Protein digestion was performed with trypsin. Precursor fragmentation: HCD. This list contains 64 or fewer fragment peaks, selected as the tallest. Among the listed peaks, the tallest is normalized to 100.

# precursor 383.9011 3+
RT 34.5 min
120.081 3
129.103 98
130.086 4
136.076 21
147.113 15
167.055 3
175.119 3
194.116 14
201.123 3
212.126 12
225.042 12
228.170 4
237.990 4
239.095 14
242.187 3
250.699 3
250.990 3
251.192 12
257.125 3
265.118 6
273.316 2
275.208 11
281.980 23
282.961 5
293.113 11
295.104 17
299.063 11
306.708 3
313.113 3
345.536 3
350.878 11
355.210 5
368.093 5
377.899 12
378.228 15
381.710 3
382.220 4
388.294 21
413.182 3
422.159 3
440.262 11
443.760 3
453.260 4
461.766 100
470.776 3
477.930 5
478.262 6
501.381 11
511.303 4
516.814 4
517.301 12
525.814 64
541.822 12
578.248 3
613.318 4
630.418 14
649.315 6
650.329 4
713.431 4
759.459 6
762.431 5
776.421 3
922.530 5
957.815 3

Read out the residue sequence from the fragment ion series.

Neutral precursor mass: 1148.681 Da, from m/z 383.9011 at charge 3+.

Here is the y series, read from the C-terminus and starting from water plus a proton (19.018):
y1 147.113: +128.095 = K
y2 275.208: +128.095 = K
y3 388.294: +113.086 = L/I
y4 501.381: +113.087 = L/I
y5 630.418: +129.037 = E
y6 759.459: +129.041 = E
y7 922.530: +163.071 = Y
Between the last y ion and the whole peptide (MH+): 227.16 = possibly K + V

With a proton (1.007) as the starting point, the b ladder from the N-terminus reads:
b2 228.170: +227.163 = possibly K + V
b? 649.315: +421.145 = residues left unassigned

From these steps alone: [gap 227.163]YEELLKK. L is written for L/I.

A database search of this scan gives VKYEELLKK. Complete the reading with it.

227.163: VK, 227.163 by calculation
The whole peptide comes to 1148.681 Da, against 1148.681 measured.

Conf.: 0.99
Labelled peaks: y1-H2O = 129.103, y1-NH3 = 130.086, imm Y = 136.076, y1 = 147.113, b2 = 228.170, int(LK) = 242.187, y4++ = 251.192, int(YE-CO) = 265.118, y2 = 275.208, int(YE) = 293.113, y5-H2O++ = 306.708, y8+++ = 350.878, prec-H2O+++ = 377.899, prec-NH3+++ = 378.228, b6++ = 381.710, y3 = 388.294, int(YEE) = 422.159, y7-NH3++ = 453.260, y7++ = 461.766, y4 = 501.381, y8-H2O++ = 516.814, y8-NH3++ = 517.301, y8++ = 525.814, y5 = 630.418, b5 = 649.315, y6 = 759.459, y7 = 922.530